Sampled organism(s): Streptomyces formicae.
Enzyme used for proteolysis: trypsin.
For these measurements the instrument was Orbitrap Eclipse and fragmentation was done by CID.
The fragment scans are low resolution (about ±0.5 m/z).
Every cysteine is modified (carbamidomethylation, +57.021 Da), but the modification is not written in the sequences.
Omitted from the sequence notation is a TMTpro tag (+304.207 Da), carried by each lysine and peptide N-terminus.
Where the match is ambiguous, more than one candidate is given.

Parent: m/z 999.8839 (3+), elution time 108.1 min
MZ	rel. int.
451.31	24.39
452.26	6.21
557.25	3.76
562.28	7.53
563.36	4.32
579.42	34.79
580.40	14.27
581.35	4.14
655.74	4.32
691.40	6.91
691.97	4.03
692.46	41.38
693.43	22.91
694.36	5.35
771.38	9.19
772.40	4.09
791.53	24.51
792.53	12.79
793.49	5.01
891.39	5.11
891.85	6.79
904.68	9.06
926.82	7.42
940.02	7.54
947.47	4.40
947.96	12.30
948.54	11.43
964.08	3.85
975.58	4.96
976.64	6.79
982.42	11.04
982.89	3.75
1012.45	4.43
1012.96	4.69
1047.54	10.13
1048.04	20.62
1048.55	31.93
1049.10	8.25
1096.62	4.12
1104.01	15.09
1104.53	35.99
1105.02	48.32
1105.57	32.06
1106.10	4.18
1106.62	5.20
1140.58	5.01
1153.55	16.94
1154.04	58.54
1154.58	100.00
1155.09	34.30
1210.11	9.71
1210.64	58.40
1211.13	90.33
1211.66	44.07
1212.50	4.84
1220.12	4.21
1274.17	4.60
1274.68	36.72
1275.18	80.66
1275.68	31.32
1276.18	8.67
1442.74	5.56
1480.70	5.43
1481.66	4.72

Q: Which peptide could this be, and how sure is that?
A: HDVDPNEVVAVGDEIEALVLQK - high

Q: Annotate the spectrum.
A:
b19 2+: 1154.04
b8: 1210.64
y3: 692.46
y2: 579.42
y4: 791.53
y1: 451.31
y3 isotope: 693.43
b18 2+: 1104.01
y2 isotope: 580.40
y4 isotope: 792.53
b15 2+: 947.96
b6: 982.42
b17 2+: 1047.54
b20 2+: 1210.11
b4: 771.38
y5: 904.68
y2-NH3: 562.28
y1 isotope: 452.26
y6: 975.58
b21 2+: 1274.17
b4 isotope: 772.40
b2: 557.25

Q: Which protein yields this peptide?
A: Small ribosomal subunit protein bS1 (KY5_1952c, A0A291Q595), residues 75 to 96 (shared; other genes: 1).